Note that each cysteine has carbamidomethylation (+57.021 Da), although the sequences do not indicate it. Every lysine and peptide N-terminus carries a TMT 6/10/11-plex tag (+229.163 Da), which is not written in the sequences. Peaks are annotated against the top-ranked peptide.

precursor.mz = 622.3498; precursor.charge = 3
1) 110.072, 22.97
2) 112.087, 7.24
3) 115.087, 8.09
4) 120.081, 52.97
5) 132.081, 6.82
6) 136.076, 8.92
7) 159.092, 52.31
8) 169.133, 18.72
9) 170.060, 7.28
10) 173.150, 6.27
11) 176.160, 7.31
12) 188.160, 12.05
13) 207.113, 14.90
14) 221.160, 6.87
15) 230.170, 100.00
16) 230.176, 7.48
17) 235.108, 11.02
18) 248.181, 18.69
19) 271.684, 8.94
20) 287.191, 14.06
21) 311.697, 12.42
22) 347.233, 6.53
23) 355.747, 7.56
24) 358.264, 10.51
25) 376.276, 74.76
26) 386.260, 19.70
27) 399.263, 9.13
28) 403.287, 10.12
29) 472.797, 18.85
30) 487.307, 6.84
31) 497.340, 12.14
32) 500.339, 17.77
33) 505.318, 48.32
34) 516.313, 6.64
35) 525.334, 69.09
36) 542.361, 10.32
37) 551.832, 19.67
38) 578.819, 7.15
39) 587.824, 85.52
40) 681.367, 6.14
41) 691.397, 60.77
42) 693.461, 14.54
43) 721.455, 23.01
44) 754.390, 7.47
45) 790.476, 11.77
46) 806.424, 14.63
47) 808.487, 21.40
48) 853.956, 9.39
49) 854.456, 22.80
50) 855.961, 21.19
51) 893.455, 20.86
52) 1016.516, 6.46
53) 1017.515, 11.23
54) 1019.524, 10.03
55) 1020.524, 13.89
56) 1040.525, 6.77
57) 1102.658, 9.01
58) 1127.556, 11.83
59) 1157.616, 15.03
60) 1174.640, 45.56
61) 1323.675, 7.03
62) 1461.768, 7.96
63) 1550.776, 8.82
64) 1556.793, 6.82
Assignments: immonium R-NH3 112.09; immonium F 120.08; immonium W 159.09; int SF-CO 207.11; intact tag 230.17; int SF 235.11; b3^2+ 271.68; b1 287.19; b4-NH3^2+ 311.70; a2 358.26; y1 376.28; b2 386.26; y2-H2O 487.31; y2 505.32; b3-NH3 525.33; b3 542.36; b9-H2O^2+ 578.82; b9^2+ 587.82; y3 691.40; b5-NH3 721.46; y4 806.42; b6-NH3 808.49; y5 893.46; y6 1040.53; y7 1127.56; b9-NH3 1157.62; b9 1174.64; y9 1323.68; y10-H2O 1461.77
Plausible peptides: {"GVRPVSFSDWEK": 0.99}
Elemental formula: C80[13C]8H135N19[15N]2O23; Calculated monoisotopic mass: 1864.0249 Da; Mass error: +1.4 ppm; Share of listed intensity explained: 68%; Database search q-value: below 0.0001; Protein: NADPH:adrenodoxin oxidoreductase, mitochondrial (FDXR, P22570); Taxon: Homo sapiens; Neutral mass: 1864.028 Da

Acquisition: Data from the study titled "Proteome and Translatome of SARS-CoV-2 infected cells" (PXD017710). The sample under study is from Homo sapiens. Sample details: run type: fraction series; material: cells; fraction: 6. Proteins were proteolysed with trypsin. The measurements used Q Exactive HF as the mass spectrometer and HCD for fragmentation.